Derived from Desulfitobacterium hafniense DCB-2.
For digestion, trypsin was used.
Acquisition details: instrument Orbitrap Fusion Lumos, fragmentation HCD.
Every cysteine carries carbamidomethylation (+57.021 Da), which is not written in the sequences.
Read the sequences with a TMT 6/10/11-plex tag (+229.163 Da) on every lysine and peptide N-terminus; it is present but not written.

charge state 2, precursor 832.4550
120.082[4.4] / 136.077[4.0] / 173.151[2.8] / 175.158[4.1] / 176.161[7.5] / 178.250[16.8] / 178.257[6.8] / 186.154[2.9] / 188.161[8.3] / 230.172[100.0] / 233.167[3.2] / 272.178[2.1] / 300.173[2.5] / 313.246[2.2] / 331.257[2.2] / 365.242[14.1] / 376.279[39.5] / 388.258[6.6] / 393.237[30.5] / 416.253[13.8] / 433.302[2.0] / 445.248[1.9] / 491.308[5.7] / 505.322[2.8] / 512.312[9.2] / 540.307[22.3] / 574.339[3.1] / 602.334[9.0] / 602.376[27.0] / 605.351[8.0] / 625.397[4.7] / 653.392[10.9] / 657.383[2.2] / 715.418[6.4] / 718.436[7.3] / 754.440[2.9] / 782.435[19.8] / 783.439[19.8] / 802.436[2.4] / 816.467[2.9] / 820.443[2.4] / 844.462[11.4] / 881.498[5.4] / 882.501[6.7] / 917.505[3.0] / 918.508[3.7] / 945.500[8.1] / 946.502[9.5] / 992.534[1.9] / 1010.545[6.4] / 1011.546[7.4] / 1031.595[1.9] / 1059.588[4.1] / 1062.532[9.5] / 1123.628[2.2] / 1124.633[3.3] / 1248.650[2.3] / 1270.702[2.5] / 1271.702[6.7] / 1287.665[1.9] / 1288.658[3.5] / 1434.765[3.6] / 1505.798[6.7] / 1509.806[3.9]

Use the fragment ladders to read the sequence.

Charge 2+ and m/z 832.4550 put the neutral mass of the precursor at 1662.895 Da.

y ladder as read from the C-terminus, with water plus a proton (19.018) as the base:
y1 376.279: +357.261 = K(+229.16)
y2 505.322: +129.043 = E
y3 602.376: +97.054 = P
y ion 820.443: +218.067 = a gap consistent with A + M(+15.99), or M + S
y ion 1248.650: +428.207 = a gap of unknown composition
What is left from the last y ion to MH+: 415.25 = W with the terminal +229.16

b ions: N-terminus first, starting mass one proton (1.007):
b1 416.253: +415.246 = W with the terminal +229.16
b2 602.334: +186.081 = W
b3 715.418: +113.084 = L/I
b4 844.462: +129.044 = E
b ion 1062.532: +218.070 = a gap consistent with A + M(+15.99), or M + S
End of the b ladder to MH+ - H2O: 583.36 = a gap of unknown composition

The steps fix WWLE<218.070>PEK, where a mass stands for residues that they leave open. Leu and Ile weigh the same, so both are written L.

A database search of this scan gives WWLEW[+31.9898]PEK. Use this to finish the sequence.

W[+31.9898] weighs 218.069, for the gap of 218.070.
Total: 1662.881 Da calculated, 1662.895 Da from the precursor.

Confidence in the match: 90%
Interpreted peaks:
- 376.279: y1 +K
- 505.322: y2 +E
- 602.376: y3 +P
- 820.443: y4 +W[+31.9898]
- 1248.650: y7 +WLE
- 416.253: b1 +W
- 602.334: b2 +W
- 715.418: b3 +L
- 844.462: b4 +E
- 1062.532: b5 +W[+31.9898]
- 802.436: y4-H2O
- 388.258: a1
- 574.339: a2
- 816.467: a4
- 230.172: tag ion